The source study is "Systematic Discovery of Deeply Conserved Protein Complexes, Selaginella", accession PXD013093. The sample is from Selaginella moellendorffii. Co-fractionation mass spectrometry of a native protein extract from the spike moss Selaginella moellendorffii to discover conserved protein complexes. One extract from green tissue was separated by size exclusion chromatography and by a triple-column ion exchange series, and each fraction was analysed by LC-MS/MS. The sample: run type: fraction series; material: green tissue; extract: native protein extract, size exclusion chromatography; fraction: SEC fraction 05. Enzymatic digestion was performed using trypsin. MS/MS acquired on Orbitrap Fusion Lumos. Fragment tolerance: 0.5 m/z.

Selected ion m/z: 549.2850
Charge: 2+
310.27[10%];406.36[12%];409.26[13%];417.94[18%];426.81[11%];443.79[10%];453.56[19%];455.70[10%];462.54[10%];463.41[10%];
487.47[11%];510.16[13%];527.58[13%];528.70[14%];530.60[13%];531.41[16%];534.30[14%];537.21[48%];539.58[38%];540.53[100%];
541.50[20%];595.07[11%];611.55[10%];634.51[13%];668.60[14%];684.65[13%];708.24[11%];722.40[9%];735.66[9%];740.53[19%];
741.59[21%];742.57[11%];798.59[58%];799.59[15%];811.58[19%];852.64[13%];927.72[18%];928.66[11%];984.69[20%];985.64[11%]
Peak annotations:
  310.27 y2
  409.26 y3
  537.21 y5
  684.65 y6
  741.59 y7
  798.59 y8
  927.72 y9
  984.69 y10
  462.54 y4-H2O
  463.41 y4-NH3
  540.53 precursor-H2O^2+
  742.57 y7 M+1
  799.59 y8 M+1
  928.66 y9 M+1
  985.64 y10 M+1
Candidate: LGEGGFGAVYK
Conf.: firm
Next best: none
Modified residues: none; Monoisotopic mass: 1096.5553 Da; Mass error: +0.1 ppm; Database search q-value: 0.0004; Observed mass: 1096.555 Da; Residues whose order the peaks leave open: G7-A8, Y10-K11